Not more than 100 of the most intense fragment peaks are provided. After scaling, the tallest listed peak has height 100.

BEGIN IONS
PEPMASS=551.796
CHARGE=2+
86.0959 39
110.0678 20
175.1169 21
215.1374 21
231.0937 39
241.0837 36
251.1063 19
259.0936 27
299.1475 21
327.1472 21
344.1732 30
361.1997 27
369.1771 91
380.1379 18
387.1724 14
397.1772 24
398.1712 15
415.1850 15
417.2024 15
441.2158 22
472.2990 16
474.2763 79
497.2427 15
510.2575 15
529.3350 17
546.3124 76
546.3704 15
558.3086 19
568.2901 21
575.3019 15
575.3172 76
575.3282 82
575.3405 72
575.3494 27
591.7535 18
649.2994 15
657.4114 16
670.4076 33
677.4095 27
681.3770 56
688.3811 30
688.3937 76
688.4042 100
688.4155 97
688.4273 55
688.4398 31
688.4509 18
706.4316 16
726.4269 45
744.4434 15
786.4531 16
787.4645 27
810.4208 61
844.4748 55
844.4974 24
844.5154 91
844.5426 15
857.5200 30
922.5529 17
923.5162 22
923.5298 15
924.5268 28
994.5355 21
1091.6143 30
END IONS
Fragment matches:
y1 +R: 175.12
y2 +W: 361.20
y3 +L: 474.28
y4 +T: 575.33
y5 +L: 688.42
y7 +GV: 844.50
b2 +EE: 259.09
b4 +GV: 415.19
y2-NH3: 344.17
y4-NH3: 558.31
y5-H2O: 670.41
b2-H2O: 241.08
b4-H2O: 397.18
b5-H2O: 510.26
a2: 231.09
imm. L/I: 86.10
Leading candidate: EEGVLTLWR, 99%
Chemical formula: C50H79N13O15
Monoisotopic mass: 1101.5819 Da
Matched intensity: 28%
Precursor neutral mass: 1101.577 Da

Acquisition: Source organism: Homo sapiens. Recorded for this sample: strain: 585A1 induced pluripotent stem cell line; material: cells. The proteins underwent trypsin digestion. MS used: TripleTOF 5600.